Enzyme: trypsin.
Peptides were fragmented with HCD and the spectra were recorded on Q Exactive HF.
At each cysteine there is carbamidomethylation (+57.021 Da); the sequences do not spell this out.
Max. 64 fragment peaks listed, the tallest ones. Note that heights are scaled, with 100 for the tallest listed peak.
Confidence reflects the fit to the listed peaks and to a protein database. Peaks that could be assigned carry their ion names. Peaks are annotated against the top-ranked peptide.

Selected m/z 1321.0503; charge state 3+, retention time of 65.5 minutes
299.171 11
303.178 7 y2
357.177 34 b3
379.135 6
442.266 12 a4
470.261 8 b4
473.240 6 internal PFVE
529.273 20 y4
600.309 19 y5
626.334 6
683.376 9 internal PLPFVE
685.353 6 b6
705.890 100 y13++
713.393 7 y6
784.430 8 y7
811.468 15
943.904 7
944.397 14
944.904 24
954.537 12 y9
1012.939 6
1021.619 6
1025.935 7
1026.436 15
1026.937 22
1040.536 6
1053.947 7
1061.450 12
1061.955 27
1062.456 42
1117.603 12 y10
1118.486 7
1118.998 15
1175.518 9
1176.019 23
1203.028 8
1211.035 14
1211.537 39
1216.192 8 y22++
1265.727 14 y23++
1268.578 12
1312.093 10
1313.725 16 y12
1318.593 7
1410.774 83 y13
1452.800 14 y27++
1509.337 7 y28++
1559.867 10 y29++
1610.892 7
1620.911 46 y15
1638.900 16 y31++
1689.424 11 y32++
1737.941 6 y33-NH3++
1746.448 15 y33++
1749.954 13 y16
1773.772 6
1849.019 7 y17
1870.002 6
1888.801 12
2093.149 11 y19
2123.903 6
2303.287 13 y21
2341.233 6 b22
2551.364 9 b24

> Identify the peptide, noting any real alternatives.
LENINTGTTLSTADVKPLPFVEPLPPVYGLAIAPEQR (high, 99%)

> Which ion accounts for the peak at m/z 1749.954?
The peak at m/z 1749.954 is assigned to y16, which represents the last 16 residues (EPLPPVYGLAIAPEQR), charge 1+.

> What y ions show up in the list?
y2, y4, y5, y6, y7, y9, y10, y12, y13, y15, y16, y17, y19, y21, y22, y23, y27, y28, y29, y31, y32 and y33.

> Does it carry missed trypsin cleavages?
None.